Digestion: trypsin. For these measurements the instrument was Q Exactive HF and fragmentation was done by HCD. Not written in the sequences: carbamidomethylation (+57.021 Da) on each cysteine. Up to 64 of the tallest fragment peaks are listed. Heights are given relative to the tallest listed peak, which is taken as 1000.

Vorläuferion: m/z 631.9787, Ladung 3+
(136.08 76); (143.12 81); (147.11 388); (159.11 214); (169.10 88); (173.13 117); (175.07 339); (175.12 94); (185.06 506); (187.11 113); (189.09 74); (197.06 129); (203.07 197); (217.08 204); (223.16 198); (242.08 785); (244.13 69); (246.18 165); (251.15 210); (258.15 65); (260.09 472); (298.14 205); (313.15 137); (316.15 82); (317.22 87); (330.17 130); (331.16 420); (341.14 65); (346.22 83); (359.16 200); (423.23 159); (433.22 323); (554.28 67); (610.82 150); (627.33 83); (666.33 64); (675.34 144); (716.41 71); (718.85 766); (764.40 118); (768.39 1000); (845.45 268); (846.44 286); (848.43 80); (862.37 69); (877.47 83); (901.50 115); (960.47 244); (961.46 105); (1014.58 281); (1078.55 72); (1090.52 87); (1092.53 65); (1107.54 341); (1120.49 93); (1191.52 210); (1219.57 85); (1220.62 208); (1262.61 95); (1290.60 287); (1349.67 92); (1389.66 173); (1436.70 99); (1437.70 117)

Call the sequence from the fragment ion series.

The precursor ion (m/z 631.9787, charge 3+) has a neutral mass of 1892.914 Da.

y series, C-terminal end first, starting from the mass of water plus a proton (19.018):
y1 147.11: +128.09 = K
y2 246.18: +99.07 = V
y3 317.22: +71.04 = A
y ion 716.41: +399.19 = an unassigned stretch
y ion 845.45: +129.04 = E
y ion 960.47: +115.02 = D
y ion 1107.54: +147.07 = F
y ion 1220.62: +113.08 = L/I
y ion 1349.67: +129.05 = E
y ion 1436.70: +87.03 = S
The last y ion falls 457.22 short of MH+, which corresponds to an unassigned stretch

Starting from a proton (1.007), the b series reads from the N-terminus:
b2 203.07: +202.06 = a gap that fits A + M, or D + S (order open)
b3 260.09: +57.02 = G
b4 359.16: +99.07 = V

Between the cleavages of b 359.16 and y 1436.70, by the precursor mass: 99.07 = V

Reading, N- to C-terminus: {202.06}GVVSELFDE{399.19}AVK (unresolved stretches are given as masses). I and L are not distinguished.

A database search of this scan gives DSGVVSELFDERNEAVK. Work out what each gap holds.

DS weighs 202.059, for the gap of 202.06.
RNE weighs 399.187, for the gap of 399.19.
Its calculated mass is 1892.912 Da, and the precursor gives 1892.914.

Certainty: very high
Explained peaks: 147.11 = y1 | 159.11 = y3^2 | 169.10 = internal VS-18 | 175.07 = a2 | 185.06 = b2-18 | 187.11 = internal VS | 189.09 = internal SE-28 | 203.07 = b2 | 217.08 = internal SE | 242.08 = b3-18 | 244.13 = internal SGV | 246.18 = y2 | 260.09 = b3 | 298.14 = internal VSE-18 | 316.15 = internal VSE | 317.22 = y3 | 330.17 = internal SEL | 331.16 = a4 | 341.14 = b4-18 | 359.16 = b4 | 423.23 = y7^2 | 554.28 = y9^2 | 610.82 = y10^2 | 666.33 = y11-18^2 | 675.34 = y11^2 | 716.41 = y6 | 718.85 = y12^2 | 768.39 = y13^2 | 845.45 = y7 | 846.44 = y15^2 | 960.47 = y8 | 1090.52 = y9-17 | 1107.54 = y9 | 1220.62 = y10 | 1349.67 = y11 | 1436.70 = y12 | 1437.70 = y12 isotope